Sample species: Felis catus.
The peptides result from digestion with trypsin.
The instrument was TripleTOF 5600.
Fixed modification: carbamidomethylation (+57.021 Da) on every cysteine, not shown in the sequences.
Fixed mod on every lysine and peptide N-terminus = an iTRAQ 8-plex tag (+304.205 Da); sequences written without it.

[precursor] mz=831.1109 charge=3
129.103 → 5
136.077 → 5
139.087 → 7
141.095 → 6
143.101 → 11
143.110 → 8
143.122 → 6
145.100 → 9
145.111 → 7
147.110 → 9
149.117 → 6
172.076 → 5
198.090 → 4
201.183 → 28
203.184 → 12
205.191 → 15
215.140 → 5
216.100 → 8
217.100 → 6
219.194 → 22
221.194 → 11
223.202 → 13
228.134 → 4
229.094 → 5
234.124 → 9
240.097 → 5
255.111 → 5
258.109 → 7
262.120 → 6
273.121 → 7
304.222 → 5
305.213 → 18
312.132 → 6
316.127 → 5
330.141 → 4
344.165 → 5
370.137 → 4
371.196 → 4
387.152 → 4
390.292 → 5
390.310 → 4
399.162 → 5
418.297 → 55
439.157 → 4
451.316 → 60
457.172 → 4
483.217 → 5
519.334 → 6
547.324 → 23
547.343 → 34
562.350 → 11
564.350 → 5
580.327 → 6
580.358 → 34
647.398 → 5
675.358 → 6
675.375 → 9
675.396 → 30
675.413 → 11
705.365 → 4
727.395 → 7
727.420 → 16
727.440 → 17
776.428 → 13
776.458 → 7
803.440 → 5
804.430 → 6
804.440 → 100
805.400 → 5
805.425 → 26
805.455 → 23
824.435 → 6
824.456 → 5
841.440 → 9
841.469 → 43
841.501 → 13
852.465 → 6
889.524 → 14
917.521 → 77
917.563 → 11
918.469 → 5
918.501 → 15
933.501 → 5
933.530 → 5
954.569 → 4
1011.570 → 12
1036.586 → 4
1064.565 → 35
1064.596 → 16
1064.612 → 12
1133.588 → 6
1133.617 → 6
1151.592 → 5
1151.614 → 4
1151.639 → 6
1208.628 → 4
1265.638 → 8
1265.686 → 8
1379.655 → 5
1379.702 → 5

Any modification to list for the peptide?
No.

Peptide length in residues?
Residue count: 17.

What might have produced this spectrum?
* LEQELFSGGNTGINFEK - 0.99

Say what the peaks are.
[(451.316, "y1"), (580.358, "y2"), (727.420, "y3"), (841.469, "y4"), (954.569, "y5"), (1011.570, "y6"), (418.297, "b1"), (547.343, "b2"), (675.396, "b3"), (804.440, "b4"), (917.521, "b5"), (1064.596, "b6"), (1151.614, "b7"), (1208.628, "b8"), (1265.686, "b9"), (1379.702, "b10"), (562.350, "y2-H2O"), (824.456, "y4-NH3"), (705.365, "y11-H2O 2+"), (1133.617, "b7-H2O"), (647.398, "a3"), (889.524, "a5"), (228.134, "internal IN"), (229.094, "internal GGN"), (234.124, "internal NF-CO"), (240.097, "internal EQ-H2O"), (258.109, "internal EQ"), (262.120, "internal NF"), (273.121, "internal GNT"), (330.141, "internal GGNT"), (387.152, "internal EQE"), (305.213, "cleaved tag")]